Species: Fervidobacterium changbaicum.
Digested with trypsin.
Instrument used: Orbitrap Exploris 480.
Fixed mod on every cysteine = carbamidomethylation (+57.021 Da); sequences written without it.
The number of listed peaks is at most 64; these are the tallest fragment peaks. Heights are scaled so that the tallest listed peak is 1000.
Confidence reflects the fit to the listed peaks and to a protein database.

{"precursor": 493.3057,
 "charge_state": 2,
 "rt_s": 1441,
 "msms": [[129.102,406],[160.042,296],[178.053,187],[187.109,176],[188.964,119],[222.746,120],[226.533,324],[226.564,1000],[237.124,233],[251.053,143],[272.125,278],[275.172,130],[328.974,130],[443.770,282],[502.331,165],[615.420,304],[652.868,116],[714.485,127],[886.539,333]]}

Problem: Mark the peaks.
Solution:
275.172,y3
502.331,y5
615.420,y6
714.485,y7
886.539,y9
443.770,y9^2
272.125,b3
187.109,y2-17
129.102,a2

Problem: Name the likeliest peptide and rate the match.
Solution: VGDVIKVAGK
Confidence in the match: 0.99
Other candidates: none

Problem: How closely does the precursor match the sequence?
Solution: Using the theoretical m/z of 493.3057, one obtains an error of +0.1 ppm.

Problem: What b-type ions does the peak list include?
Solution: b3.

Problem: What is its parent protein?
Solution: Nucleotide-binding protein (CBS1_07560, A0ABX5QSW8), residues 76 to 85.

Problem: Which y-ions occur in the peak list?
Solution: y3, y5, y6, y7 and y9.